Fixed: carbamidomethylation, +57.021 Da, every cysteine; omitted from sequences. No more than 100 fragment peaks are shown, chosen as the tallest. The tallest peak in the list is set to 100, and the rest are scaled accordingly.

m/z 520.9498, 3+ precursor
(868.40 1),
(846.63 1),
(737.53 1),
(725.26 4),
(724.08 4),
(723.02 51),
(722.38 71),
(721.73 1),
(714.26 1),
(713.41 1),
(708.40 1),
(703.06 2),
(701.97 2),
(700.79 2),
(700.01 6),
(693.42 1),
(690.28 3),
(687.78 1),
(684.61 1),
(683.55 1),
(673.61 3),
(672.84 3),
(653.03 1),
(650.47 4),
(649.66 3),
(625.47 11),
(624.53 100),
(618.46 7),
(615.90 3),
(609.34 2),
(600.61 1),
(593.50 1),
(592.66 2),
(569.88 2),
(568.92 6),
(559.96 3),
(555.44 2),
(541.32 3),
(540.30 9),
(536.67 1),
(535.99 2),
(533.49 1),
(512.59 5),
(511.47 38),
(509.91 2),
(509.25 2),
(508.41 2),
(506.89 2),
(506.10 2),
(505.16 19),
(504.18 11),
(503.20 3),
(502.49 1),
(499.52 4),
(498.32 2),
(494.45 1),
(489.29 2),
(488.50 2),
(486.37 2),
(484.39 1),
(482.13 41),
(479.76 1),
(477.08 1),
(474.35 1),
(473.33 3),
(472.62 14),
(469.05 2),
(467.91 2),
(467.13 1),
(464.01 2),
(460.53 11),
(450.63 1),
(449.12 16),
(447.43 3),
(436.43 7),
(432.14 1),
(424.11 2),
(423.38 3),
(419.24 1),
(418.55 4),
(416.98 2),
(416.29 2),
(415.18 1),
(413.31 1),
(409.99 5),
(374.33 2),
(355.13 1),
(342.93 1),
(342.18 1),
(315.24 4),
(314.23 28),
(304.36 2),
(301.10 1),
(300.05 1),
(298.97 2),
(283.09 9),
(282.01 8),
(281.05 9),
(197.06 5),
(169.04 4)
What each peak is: y3 = 314.23, y5 = 540.30, b3 = 423.38, b9(2+) = 447.43, b10(2+) = 511.47, b11(2+) = 559.96, b12(2+) = 624.53, b13(2+) = 672.84, b13(3+) = 449.12, b14(2+) = 722.38, b14(3+) = 482.13, y5+i = 541.32
Peptide call: RHELAASAGQPEPVV
Assignment confidence: near certain
Next best: -
Elemental formula: C67H109N21O22 | Calculated monoisotopic mass: 1559.8056 Da | Matched intensity: 50% | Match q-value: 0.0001 | Residues whose order the peaks leave open: R1-E3, L4-G9

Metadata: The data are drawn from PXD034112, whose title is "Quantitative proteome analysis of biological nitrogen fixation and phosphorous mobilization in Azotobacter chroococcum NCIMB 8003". Sample conditions: organism: Azotobacter chroococcum; strain: NCIMB 8003; material: cells. The enzyme used for digestion was trypsin. Spectra were acquired by CID fragmentation; the instrument was Orbitrap Fusion. Fragment tolerance: 0.5 m/z.